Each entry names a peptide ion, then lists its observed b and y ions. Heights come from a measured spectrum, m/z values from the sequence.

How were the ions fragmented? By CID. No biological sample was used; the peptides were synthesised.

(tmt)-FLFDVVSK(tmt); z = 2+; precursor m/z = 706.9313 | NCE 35
376.276 15 y1+
377.239 30 b1+
462.274 7 y6++
463.308 38 y2+
490.323 26 b2+
562.376 32 y3+
637.391 22 b3+
661.445 81 y4+
752.418 100 b4+
776.472 27 y5+
851.486 32 b5+
923.540 41 y6+
950.555 26 b6+
1036.624 31 y7+
1037.587 10 b7+

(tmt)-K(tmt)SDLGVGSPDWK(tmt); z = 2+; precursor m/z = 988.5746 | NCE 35
376.276 16 y1+
529.834 1 b6++
558.345 1 b7++
562.355 99 y2+
587.428 8 b1+
674.460 7 b2+
677.382 1 y3+
707.901 6 b10++
774.435 23 y4+
789.487 63 b3+
800.940 4 b11++
861.467 8 y5+
902.571 17 b4+
918.488 17 y6+
959.593 4 b5+
1017.557 2 y7+
1058.661 15 b6+
1074.578 11 y8+
1115.682 12 b7+
1187.662 41 y9+
1202.714 16 b8+
1302.689 3 y10+
1389.721 13 y11+
1414.794 100 b10+
1600.874 9 b11+

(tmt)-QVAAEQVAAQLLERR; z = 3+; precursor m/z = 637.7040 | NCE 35
230.635 11 y3++
287.177 2 y4++
331.220 49 y2+
343.719 7 y5++
358.229 27 b1+
407.748 2 y6++
443.267 18 y7++
457.297 27 b2+
460.263 4 y3+
478.785 82 y8++
528.334 47 b3+
573.347 7 y4+
592.349 69 y10++
599.371 56 b4+
656.870 4 y11++
686.431 7 y5+
692.389 9 y12++
728.414 100 b5+
777.442 73 y14++
814.489 2 y6+
856.473 62 b6+
868.996 100 b14++
885.526 4 y7+
955.541 22 b7+
956.564 11 y8+
1026.578 13 b8+
1097.615 13 b9+
1225.674 7 b10+
1580.885 11 b13+

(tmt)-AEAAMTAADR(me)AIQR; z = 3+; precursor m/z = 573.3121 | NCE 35
175.119 11 y1+
208.634 3 y3++
244.153 1 y4++
301.207 8 b1+
303.178 5 y2+
329.211 100 y5++
386.725 2 y6++
416.262 10 y3+
422.243 1 y7++
430.250 18 b2+
457.762 5 y8++
487.299 23 y4+
501.287 48 b3+
508.286 6 y9++
609.325 6 y11++
616.319 16 b10++
644.843 26 y12++
651.837 23 b11++
657.415 8 y5+
703.365 27 b5+
708.379 43 b12++
709.364 31 y13++
772.409 6 b13++
772.442 92 y6+
804.412 18 b6+
875.449 6 b7+
946.487 4 b8+
1061.513 33 b9+